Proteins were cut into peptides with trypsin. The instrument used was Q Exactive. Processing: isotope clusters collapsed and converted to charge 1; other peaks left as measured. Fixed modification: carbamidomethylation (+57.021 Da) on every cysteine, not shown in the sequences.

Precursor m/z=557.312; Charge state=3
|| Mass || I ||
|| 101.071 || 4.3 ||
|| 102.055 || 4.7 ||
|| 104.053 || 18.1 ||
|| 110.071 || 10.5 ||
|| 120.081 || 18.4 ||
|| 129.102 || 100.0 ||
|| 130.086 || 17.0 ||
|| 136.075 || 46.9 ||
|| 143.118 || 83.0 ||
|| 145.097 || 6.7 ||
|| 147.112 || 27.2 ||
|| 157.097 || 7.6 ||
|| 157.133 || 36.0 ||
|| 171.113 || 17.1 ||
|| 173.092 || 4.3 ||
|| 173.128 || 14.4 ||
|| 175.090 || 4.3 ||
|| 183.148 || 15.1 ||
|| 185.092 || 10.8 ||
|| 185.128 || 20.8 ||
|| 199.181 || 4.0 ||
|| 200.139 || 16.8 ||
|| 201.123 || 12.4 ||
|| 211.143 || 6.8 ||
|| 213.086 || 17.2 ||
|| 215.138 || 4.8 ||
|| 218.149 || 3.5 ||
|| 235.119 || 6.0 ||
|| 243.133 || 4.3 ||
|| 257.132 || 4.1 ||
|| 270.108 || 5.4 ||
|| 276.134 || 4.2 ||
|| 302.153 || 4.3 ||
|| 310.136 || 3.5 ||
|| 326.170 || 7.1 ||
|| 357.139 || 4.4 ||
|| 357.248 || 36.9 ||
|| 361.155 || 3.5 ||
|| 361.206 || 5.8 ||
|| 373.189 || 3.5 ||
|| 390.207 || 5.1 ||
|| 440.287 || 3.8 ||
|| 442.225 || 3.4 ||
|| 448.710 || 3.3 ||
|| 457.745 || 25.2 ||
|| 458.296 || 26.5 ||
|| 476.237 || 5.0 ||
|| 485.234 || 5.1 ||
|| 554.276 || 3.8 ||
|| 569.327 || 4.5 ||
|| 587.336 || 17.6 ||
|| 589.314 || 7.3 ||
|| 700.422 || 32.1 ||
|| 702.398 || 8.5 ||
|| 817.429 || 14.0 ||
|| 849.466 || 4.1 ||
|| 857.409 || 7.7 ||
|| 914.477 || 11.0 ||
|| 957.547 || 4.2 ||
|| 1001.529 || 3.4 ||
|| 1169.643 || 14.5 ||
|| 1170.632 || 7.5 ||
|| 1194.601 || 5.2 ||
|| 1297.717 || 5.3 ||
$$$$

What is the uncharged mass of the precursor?
1668.914 Da, calculated as (m/z − 1.00728) × 3.

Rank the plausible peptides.
GLMAKPDGSIIETPIK, 0.99

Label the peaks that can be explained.
imm E (102.055); imm M (104.053); y1-H2O (129.102); y1-NH3 (130.086); a2 (143.118); y1 (147.112); b2 (171.113); internal PDG (270.108); b3 (302.153); internal PDGS (357.139); y3 (357.248); b4 (373.189); y4-H2O (440.287); y4 (458.296); y5-H2O (569.327); y5 (587.336); y6 (700.422); b9 (857.409); y9 (957.547); y11 (1169.643); b12-H2O (1194.601); y12 (1297.717)

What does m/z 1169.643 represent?
m/z 1169.643 is assigned as y11, that is, the last 11 residues (PDGSIIETPIK), charge 1+.

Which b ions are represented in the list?
b2, b3, b4 and b9.

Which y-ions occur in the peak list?
y1, y3, y4, y5, y6, y9, y11 and y12.

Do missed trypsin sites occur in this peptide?
No.